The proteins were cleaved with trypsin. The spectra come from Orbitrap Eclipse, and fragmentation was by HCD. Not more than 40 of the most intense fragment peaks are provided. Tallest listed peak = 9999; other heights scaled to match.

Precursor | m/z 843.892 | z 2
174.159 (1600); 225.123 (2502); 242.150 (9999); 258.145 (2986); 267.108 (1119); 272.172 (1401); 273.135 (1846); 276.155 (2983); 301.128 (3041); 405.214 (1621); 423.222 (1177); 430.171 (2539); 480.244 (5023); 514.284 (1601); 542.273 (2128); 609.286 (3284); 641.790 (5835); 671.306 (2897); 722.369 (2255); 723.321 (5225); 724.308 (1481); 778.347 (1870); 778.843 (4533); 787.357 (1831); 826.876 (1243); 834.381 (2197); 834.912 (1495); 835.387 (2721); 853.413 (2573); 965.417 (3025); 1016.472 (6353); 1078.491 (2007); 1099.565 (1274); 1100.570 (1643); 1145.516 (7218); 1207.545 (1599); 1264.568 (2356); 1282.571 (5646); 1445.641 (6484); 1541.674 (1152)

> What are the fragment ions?
276.155 = y2 +EK; 423.222 = y3 +F; 480.244 = y4 +G; 609.286 = y5 +E; 722.369 = y6 +L; 853.413 = y7 +M; 1016.472 = y8 +Y; 1145.516 = y9 +E; 1282.571 = y10 +H; 641.790 = y10++; 1445.641 = y11 +Y; 723.321 = y11++; 787.357 = y12++ +Q; 242.150 = b2 +IQ; 405.214 = b3 +Y; 542.273 = b4 +H; 671.306 = b5 +E; 834.381 = b6 +Y; 965.417 = b7 +M; 1078.491 = b8 +L; 1207.545 = b9 +E; 1264.568 = b10 +G; 258.145 = y2-H2O; 778.347 = y12-H2O++; 778.843 = y12-NH3++; 225.123 = b2-NH3; 835.387 = parent-NH3++; 267.108 = internal HE; 273.135 = internal YH-CO; 301.128 = internal YH; 430.171 = internal YHE

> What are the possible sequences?
IQYHEYMLEGFEK
Certainty: 99%
Other possibilities: none

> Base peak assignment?
Peak at m/z 242.150, assigned b2: the first 2 residues (IQ), charge 1+.

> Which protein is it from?
Prostaglandin reductase 1 (H671_2g5770, A0A061ILI0), residues 429 to 441; it is shared, with other genes numbering 2.

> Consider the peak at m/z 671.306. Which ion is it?
The peak at m/z 671.306 is assigned to b5, which represents the first 5 residues (IQYHE), charge 1+.

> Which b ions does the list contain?
b2, b3, b4, b5, b6, b7, b8, b9 and b10.